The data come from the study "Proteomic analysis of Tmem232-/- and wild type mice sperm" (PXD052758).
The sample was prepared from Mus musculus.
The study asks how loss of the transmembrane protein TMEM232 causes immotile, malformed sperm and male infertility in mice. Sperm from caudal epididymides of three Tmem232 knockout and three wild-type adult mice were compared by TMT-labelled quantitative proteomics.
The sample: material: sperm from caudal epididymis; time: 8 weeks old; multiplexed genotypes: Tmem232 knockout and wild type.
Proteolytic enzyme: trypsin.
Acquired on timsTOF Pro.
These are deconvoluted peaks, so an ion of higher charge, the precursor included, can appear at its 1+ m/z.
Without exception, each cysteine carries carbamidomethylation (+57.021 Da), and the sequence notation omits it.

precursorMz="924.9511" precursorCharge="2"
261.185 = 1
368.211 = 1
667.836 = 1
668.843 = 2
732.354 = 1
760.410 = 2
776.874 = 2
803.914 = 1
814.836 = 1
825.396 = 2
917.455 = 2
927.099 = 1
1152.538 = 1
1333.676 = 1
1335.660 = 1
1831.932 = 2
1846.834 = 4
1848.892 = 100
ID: AEVSELKCGDLEEELK, probability 0.60; else none of these, probability 0.40
Neutral mass: 1847.888 Da
Annotated peaks: 760.410 is y(6), 917.455 is b(8), 1333.676 is y(11), 1848.892 is parent